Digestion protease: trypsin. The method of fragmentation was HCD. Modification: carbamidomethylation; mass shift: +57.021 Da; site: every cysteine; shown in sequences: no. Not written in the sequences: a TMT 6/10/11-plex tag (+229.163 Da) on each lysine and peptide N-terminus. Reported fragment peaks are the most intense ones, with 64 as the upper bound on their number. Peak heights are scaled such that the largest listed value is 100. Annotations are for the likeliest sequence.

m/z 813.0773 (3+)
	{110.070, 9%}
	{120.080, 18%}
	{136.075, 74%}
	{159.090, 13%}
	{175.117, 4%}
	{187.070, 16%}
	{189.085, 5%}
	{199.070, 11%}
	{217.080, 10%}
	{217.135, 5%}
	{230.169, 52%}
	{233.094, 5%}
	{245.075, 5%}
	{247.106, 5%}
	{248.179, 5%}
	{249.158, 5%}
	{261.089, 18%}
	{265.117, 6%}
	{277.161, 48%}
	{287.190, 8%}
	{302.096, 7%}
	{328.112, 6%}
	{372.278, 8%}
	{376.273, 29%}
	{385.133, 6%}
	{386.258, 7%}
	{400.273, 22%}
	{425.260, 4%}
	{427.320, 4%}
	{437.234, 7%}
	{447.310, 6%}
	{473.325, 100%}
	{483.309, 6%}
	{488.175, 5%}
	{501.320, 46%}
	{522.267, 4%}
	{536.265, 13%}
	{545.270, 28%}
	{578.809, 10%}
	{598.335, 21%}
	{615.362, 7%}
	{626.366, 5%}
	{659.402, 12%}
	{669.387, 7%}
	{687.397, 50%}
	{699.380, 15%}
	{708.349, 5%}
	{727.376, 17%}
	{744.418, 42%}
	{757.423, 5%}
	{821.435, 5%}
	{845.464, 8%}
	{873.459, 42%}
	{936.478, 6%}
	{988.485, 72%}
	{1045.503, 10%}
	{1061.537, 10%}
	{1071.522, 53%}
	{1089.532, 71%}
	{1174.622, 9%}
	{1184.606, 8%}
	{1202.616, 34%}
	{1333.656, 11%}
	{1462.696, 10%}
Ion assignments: 473.325 is y2 | 136.075 is immonium Y | 988.485 is b7 | 1089.532 is b8 | 1071.522 is b8-H2O | 230.169 is whole tag | 687.397 is b4 | 277.161 is y3-NH3(2+) | 501.320 is b3 | 744.418 is b5 | 873.459 is b6 | 1202.616 is b9 | 376.273 is y1 | 400.273 is b2 | 261.089 is internal-ME | 187.070 is internal-GE | 699.380 is y4 | 159.090 is immonium W | 659.402 is a4 | 199.070 is internal-DT-H2O | 1333.656 is b10 | 1462.696 is b11 | 217.080 is internal-DT | 1061.537 is a8 | 1174.622 is a9 | 372.278 is a2 | 1184.606 is b9-H2O | 845.464 is a6 | 287.190 is b1 | 669.387 is b4-H2O | 302.096 is internal-GED | 483.309 is b3-H2O | 233.094 is internal-ME-CO | 245.075 is internal-ED | 189.085 is internal-DT-CO | 488.175 is internal-WGED
Possible sequences:
* GITWGEDTLMEYLEN(-nh3)PK (prob. 75%)
Observed mass: 2436.210 Da